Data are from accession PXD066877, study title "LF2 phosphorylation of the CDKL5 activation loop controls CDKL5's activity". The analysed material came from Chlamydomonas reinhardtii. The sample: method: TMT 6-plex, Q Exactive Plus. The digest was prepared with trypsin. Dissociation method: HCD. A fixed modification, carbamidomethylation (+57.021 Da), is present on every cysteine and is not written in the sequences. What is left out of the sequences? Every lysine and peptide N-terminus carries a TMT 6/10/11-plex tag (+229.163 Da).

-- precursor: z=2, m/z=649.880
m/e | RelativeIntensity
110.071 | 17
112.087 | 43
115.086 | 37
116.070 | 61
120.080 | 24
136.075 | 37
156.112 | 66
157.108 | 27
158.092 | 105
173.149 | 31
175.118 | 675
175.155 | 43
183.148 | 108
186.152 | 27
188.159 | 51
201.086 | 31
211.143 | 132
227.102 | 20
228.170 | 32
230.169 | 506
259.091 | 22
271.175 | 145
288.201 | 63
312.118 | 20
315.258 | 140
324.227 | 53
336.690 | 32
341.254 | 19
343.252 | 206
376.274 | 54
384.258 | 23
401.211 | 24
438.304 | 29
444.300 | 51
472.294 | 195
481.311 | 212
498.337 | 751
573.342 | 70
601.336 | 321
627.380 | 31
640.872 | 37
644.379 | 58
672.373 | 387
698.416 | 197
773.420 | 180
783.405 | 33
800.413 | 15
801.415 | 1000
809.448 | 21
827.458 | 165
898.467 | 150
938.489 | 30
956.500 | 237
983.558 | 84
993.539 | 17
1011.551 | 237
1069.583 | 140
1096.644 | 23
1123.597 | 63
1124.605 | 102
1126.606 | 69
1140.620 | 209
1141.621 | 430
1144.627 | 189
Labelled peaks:
y1 175.118
y2 288.201
y4 498.337
y5 627.380
y6 698.416
y7 827.458
y8 956.500
b1 343.252
b2 472.294
b3 601.336
b4 672.373
b5 801.415
b6 898.467
b7 1011.551
y1-H2O 157.108
y1-NH3 158.092
y2-NH3 271.175
y3-NH3 384.258
y4-NH3 481.311
y7-H2O 809.448
y8-H2O 938.489
b5-H2O 783.405
b7-H2O 993.539
a1 315.258
a2 444.300
a3 573.342
a4 644.379
a5 773.420
a7 983.558
precursor-H2O^2 640.872
internal PL-CO 183.148
internal EA 201.086
internal PL 211.143
internal EP 227.102
internal EE 259.091
internal PLL 324.227
immonium R-NH3 112.087
cleaved tag 230.169
Possible peptides: {"LEEAEPLLR": "firm"}
Molecular formula: C55[13C]4H100N13[15N]O18 | Matched intensity: 79% | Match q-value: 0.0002 | Precursor neutral mass: 1297.745 Da | Residues whose order the peaks leave open: none